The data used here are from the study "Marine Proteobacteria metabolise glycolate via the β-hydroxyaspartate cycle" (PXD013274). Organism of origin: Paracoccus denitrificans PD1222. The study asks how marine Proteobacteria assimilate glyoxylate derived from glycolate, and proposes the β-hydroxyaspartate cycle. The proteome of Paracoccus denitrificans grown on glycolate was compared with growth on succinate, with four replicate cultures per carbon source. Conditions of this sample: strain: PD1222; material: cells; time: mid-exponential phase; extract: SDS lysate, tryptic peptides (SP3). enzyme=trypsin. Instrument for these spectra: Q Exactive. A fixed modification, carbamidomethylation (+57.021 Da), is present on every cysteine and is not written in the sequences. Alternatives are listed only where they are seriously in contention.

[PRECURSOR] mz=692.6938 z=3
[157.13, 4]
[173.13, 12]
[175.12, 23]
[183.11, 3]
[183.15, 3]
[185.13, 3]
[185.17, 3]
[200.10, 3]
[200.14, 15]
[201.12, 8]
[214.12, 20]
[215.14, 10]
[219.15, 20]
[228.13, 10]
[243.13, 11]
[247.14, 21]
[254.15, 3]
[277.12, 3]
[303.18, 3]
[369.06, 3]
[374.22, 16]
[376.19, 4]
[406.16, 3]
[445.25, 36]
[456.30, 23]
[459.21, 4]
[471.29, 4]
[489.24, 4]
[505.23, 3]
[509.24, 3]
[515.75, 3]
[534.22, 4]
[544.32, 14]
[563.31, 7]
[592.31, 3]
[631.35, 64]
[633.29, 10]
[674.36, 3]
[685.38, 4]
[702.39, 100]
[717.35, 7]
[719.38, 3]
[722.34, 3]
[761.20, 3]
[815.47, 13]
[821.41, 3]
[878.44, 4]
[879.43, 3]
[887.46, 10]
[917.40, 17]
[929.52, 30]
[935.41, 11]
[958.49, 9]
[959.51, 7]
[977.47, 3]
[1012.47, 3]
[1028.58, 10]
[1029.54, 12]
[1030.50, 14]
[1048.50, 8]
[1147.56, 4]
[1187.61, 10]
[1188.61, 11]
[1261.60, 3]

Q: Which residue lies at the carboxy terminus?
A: Arginine (R).

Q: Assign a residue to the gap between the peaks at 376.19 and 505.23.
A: The spacing comes out at 129.04. That corresponds to glutamate (E), residue mass 129.04.

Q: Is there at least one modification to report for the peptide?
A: Modifications to report: none.

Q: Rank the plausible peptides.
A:
* VFEEQGSGTIVNIASVAAQR	very high

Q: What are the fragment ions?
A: 157.13 -> int(IA-CO), 175.12 -> y1+, 185.13 -> int(IA), 200.10 -> int(AQ), 200.14 -> int(NI-CO), 214.12 -> int(VN), 215.14 -> int(TI), 219.15 -> a2+, 228.13 -> int(NI), 247.14 -> b2+, 277.12 -> int(FE), 303.18 -> y2+, 374.22 -> y3+, 376.19 -> b3+, 406.16 -> int(FEE), 445.25 -> y4+, 505.23 -> b4+, 534.22 -> int(FEEQ), 544.32 -> y5+, 631.35 -> y6+, 633.29 -> b5+, 685.38 -> y14-NH3++, 702.39 -> y7+, 815.47 -> y8+, 917.40 -> b9-H2O+, 929.52 -> y9+, 935.41 -> b9+, 1028.58 -> y10+, 1030.50 -> b10-H2O+, 1048.50 -> b10+, 1147.56 -> b11+, 1261.60 -> b12+

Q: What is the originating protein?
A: Short-chain dehydrogenase/reductase SDR (Pden_0196, A1AYG8), residues 150 to 169.

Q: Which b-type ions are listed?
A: b2, b3, b4, b5, b9, b10, b11 and b12.

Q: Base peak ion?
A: m/z 702.39 corresponds to y7+, i.e. the last 7 residues (ASVAAQR), charge 1+.